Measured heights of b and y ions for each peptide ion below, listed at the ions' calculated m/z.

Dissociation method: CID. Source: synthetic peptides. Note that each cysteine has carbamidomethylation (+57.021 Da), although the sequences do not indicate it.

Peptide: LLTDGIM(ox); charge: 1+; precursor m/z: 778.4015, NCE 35
613.356=100 <b6>;
552.233=55 <y5>;
451.186=19 <y4>;
500.271=17 <b5>;
336.159=15 <y3>;
443.250=10 <b4>;
279.137=5 <y2>;
665.317=3 <y6>;
227.175=1 <b2>;
328.223=1 <b3>

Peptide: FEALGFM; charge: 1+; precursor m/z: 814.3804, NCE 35
665.329=100 <b6>;
467.232=20 <y4>;
518.261=19 <b5>;
461.239=14 <b4>;
538.269=11 <y5>;
348.155=8 <b3>;
297.127=5 <y2>;
354.148=4 <y3>;
277.118=2 <b2>;
667.312=2 <y6>

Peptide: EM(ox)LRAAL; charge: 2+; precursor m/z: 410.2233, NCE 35
132.102=100 <y1>;
344.676=48 <b6++>;
430.277=40 <y4>;
688.345=32 <b6>;
203.139=28 <y2>;
543.361=28 <y5>;
345.702=16 <y6++>;
274.176=12 <y3>;
277.085=8 <b2>;
390.169=8 <b3>;
272.184=4 <y5++>;
546.270=4 <b4>;
617.308=4 <b5>

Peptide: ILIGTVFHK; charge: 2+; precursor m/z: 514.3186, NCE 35
801.462=100 <y7>;
688.378=51 <y6>;
401.235=50 <y7++>;
227.175=34 <b2>;
457.777=19 <y8++>;
881.524=9 <b8>;
631.356=8 <y5>;
431.240=5 <y3>;
340.259=4 <b3>;
530.309=4 <y4>;
914.546=4 <y8>;
284.172=3 <y2>;
397.281=2 <b4>;
597.397=2 <b6>;
498.329=1 <b5>